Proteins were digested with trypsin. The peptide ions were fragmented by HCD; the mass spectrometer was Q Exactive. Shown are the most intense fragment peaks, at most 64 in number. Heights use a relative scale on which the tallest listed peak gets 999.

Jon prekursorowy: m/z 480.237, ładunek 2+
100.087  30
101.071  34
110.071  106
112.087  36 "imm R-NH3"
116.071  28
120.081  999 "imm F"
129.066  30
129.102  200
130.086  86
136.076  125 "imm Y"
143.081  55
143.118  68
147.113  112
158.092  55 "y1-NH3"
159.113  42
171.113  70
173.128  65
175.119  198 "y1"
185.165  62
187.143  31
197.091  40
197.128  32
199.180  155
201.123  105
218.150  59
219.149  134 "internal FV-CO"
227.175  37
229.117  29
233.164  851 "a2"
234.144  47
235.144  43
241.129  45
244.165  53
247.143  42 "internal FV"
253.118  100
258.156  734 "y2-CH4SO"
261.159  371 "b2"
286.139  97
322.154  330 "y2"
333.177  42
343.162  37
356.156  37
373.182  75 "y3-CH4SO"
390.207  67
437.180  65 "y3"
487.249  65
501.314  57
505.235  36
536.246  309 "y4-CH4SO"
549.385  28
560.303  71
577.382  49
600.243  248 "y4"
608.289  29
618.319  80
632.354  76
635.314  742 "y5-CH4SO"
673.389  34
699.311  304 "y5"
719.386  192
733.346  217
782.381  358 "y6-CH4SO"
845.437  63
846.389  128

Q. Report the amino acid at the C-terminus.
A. Arginine, i.e. R.

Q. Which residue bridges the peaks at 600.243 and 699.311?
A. Observed difference: 99.068. Matching residue: valine (V). Residue mass: 99.068.

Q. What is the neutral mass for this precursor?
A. In daltons, 958.459, from (m/z − 1.00728) × 2.

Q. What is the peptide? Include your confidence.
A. IFVYDM[+15.9949]R
Est. probability: 99%
Lower-ranked matches: none

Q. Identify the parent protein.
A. Uncharacterized protein (CG12608, C5I7E2), residues 69 to 75 (shared; other genes: 19).

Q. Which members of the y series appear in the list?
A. y1, y2, y3, y4 and y5.

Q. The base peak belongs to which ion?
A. What appears at m/z 120.081 is imm F, namely the immonium ion of phenylalanine.

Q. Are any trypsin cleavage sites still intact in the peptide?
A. None present.